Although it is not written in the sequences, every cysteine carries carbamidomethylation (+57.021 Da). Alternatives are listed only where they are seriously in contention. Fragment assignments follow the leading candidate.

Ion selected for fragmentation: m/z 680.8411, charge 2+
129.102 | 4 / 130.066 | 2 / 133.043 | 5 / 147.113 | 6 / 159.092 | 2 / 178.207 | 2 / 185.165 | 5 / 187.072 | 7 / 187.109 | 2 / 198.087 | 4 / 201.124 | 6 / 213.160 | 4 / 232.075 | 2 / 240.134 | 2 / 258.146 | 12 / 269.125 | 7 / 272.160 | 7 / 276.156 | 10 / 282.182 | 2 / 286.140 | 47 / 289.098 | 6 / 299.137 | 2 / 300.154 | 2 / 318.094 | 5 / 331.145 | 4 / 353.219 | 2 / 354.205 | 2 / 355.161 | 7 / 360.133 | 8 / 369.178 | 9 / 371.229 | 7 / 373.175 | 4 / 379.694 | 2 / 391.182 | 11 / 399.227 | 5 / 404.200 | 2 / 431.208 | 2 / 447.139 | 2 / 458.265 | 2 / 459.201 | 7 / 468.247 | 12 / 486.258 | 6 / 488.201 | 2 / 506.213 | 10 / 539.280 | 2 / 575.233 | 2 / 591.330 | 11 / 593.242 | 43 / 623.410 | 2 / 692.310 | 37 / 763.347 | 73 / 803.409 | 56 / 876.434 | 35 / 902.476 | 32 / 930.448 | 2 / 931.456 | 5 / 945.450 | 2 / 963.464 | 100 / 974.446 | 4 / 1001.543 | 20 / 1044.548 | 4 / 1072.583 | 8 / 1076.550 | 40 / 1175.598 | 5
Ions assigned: 591.330 is y5, 803.409 is y7 +PD, 902.476 is y8 +V, 1001.543 is y9 +V, 1072.583 is y10 +A, 289.098 is b3 +GAC, 360.133 is b4 +A, 459.201 is b5 +V, 431.208 is a5, 331.145 is internal-CAV, 133.043 is imm. C(cam)
Peptide candidates:
* GACAVVPDAMTLR (0.90)
Chemical formula: C56H97N17O18S2
Theoretical neutral mass: 1359.6639 Da
Precursor mass error: +2.8 ppm
Backbone bonds with an ion: 5 of 12
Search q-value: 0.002
Order taken from the database: G1-C3, P7-D8, A9-R13

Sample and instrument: Organisms in this study: Spodoptera frugiperda and Trichoplusia ni. Sample conditions: strain: High Five; material: cells; extract: tryptic peptides, high pH reversed-phase prefractionated; method: MaxQuant Andromeda peak list, HCD FTMS. Digestion protease: trypsin. Peaks come from MaxQuant's processed lists, in which most multiply charged fragments are given as 1+.